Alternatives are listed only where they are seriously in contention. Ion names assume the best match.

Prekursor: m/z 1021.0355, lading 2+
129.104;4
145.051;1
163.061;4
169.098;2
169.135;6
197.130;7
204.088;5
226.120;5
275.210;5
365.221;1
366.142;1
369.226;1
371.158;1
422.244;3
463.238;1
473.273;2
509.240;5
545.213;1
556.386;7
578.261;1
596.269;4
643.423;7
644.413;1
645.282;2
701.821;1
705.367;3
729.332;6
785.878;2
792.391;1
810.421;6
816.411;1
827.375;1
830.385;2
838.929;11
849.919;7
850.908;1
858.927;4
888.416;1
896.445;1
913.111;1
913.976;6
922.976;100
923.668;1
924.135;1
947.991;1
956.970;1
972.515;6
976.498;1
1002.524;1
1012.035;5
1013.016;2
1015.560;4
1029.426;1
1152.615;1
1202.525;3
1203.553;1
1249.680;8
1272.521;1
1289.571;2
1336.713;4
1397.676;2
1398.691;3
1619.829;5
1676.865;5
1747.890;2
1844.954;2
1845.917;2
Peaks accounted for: y2 +KK = 275.210, y5 +PAL = 556.386, y6 +S = 643.423, y9 +GWE = 1015.560, y10 +H = 1152.615, y11 +P = 1249.680, y12 +S = 1336.713, y15 +PGE = 1619.829, y15^2 = 810.421, y16 +G = 1676.865, y16^2 = 838.929, y17 +A = 1747.890, y18 +P = 1844.954, y18^2 = 922.976, y19^2 +V = 972.515, b2 +PV = 197.130, b4 +PA = 365.221, b5 +G = 422.244, b8 +PGE = 705.367, b9 +S = 792.391, b19^2 = 947.991, y1-18 = 129.104, y18-18^2 = 913.976, a2 = 169.135, parent-18^2 = 1012.035, PA internal = 169.098, PAG internal = 226.120, PGES internal = 371.158, PAGPGE internal = 509.240
Proposed sequence: PVPAGPGESPHGWESPALKK
Match probability: 0.99
Formula: C93H141N25O27
Monoisotopic mass: 2040.0429 Da
Precursor error: +6.6 ppm
Explained intensity: 74%
Protein: Astacin-like metalloendopeptidase (ASTL, Q6HA08)
Measured neutral mass: 2040.056 Da
Stretches of unproven order: P6-E8, G12-E14, P16-L18

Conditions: Sample source (organism): Homo sapiens. The fragmentation method was HCD.